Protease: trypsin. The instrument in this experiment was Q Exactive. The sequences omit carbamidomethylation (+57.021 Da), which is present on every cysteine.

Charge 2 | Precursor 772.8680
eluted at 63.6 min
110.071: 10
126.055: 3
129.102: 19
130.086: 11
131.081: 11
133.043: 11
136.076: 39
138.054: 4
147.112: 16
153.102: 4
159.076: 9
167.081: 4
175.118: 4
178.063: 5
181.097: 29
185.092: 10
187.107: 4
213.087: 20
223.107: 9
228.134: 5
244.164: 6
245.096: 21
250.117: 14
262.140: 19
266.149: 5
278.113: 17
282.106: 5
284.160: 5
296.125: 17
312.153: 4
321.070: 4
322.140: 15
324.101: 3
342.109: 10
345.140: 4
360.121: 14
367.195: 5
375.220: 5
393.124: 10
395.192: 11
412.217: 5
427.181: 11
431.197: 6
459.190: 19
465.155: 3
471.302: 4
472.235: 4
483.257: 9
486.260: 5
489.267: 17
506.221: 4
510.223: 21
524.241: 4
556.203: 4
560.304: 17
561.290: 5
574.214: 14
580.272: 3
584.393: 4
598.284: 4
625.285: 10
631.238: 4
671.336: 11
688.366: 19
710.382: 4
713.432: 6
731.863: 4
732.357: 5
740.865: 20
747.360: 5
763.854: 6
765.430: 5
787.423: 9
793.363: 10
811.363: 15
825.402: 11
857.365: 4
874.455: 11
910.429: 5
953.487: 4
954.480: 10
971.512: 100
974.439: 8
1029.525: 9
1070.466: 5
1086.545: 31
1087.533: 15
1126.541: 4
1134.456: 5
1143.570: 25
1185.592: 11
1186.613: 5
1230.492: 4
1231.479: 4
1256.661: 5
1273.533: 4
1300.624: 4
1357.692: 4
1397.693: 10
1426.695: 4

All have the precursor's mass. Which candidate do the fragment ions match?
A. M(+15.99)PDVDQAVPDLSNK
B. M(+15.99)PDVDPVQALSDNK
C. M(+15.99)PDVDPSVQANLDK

It's C: M(+15.99)PDVDPSVQANLDK. For the b and y ions, the match counts are 11 for A, 12 for B and 19 for C.

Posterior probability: 99%
Assigned peaks: 129.102 = y1-H2O, 130.086 = y1-NH3, 147.112 = y1, 181.097 = b2-CH4SO, 245.096 = b2, 262.140 = y2, 266.149 = int(PSV-H2O), 284.160 = int(PSV), 296.125 = b3-CH4SO, 312.153 = int(PDV), 342.109 = b3-H2O, 360.121 = b3, 375.220 = y3, 395.192 = b4-CH4SO, 412.217 = int(PSVQ), 427.181 = int(PDVD), 431.197 = a4, 459.190 = b4, 472.235 = y4-NH3, 483.257 = int(PSVQA), 486.260 = y9++, 489.267 = y4, 556.203 = b5-H2O, 560.304 = y5, 574.214 = b5, 671.336 = y6-NH3, 688.366 = y6, 740.865 = precursor-CH4SO++, 763.854 = precursor-H2O++, 787.423 = y7, 857.365 = b8, 874.455 = y8, 953.487 = y9-H2O, 954.480 = y9-NH3, 971.512 = y9, 1086.545 = y10, 1185.592 = y11, 1300.624 = y12, 1397.693 = y13